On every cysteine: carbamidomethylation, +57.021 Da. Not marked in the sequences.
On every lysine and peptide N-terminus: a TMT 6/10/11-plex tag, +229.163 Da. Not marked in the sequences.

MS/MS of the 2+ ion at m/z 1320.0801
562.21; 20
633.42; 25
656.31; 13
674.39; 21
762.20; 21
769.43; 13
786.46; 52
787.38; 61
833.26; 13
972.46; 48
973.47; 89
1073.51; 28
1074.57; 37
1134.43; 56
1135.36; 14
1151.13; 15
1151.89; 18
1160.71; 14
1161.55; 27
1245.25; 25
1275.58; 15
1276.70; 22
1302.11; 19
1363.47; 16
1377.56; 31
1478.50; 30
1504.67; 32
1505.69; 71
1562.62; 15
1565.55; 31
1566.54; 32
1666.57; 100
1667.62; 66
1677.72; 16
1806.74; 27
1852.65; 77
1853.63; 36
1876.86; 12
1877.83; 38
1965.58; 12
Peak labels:
y6	562.21
y8	762.20
y9	833.26
y12	1134.43
y14	1363.47
y15	1478.50
y16	1565.55
y17	1666.57
y18	1852.65
y19	1965.58
b4	674.39
b5	787.38
b6	973.47
b7	1074.57
b8	1161.55
b9	1276.70
b10	1377.56
b11	1505.69
b12	1562.62
b13	1677.72
b14	1806.74
b15	1877.83
b4-H2O	656.31
b5-H2O	769.43
y12 iso1	1135.36
y16 iso1	1566.54
y17 iso1	1667.62
y18 iso1	1853.63
Assignment: DN[+0.9840]LTLWTSDTQGDEAEAGEGGEN - 90%
Chemical formula: C105[13C]4H164N27[15N]O48
Calculated mass: 2638.1357 Da
Matched intensity: 77%
Bonds covered: 13 of 22
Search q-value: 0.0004
Source protein: 14-3-3 protein zeta/delta (YWHAZ, P63104)
Residues: 223-245
Protein's organism: Homo sapiens
Measured neutral mass: 2638.146 Da

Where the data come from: Sample species: Homo sapiens. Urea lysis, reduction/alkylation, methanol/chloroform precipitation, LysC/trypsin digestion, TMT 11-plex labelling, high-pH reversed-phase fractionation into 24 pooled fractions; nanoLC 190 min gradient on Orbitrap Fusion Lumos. Peptides were generated by digestion with trypsin. Measured on Orbitrap Fusion Lumos (CID). Fragment tolerance: 0.5 m/z.